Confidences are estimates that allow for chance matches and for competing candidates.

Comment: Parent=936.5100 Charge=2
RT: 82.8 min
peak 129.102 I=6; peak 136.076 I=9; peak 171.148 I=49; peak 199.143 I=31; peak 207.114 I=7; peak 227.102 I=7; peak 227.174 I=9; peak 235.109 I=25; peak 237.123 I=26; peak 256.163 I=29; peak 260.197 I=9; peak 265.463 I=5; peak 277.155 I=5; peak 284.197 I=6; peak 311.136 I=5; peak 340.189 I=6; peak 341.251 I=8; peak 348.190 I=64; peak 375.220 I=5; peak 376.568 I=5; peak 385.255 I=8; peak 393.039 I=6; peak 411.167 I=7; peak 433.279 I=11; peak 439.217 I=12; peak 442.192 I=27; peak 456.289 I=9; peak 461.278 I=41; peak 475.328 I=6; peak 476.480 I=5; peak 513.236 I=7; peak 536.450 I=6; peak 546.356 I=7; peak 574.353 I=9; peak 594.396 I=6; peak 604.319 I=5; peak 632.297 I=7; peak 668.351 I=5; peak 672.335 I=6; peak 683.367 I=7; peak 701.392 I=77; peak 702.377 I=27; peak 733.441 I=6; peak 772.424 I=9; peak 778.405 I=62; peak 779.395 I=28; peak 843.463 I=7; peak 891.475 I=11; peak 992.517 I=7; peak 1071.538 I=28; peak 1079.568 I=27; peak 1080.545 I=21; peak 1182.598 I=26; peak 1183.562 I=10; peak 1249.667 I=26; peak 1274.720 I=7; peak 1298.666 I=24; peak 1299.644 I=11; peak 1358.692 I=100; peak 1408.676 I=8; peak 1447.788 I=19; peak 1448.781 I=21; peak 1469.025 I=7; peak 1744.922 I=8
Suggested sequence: AYLLLVQGGNAAPSAADIK (0.99)
Mods: none
Molecular formula: C84H138N22O26
Monoisotopic mass: 1871.0153 Da
Intensity explained: 36%
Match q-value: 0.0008
Observed mass: 1871.005 Da
Specificity: one end was not made by the enzyme
Order not fixed by the main ion series: A1-Y2, V6-Q7, G8-N10, S14-A16, I18-K19
Marked peaks: 260.197 (y2), 375.220 (y3), 604.319 (y6), 701.392 (y7), 772.424 (y8), 843.463 (y9), 1071.538 (y12), 1298.666 (y14), 235.109 (b2), 348.190 (b3), 461.278 (b4), 574.353 (b5), 129.102 (y1-18), 683.367 (y7-18), 1182.598 (y13-17), 207.114 (a2), 433.279 (a4), 442.192 (int PSAAD), 136.076 (imm Y)

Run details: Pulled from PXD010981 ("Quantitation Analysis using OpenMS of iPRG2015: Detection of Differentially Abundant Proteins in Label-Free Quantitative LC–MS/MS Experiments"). Derived from Saccharomyces cerevisiae. The digestion used trypsin. Instrument used: Q Exactive. Fragmentation used: HCD.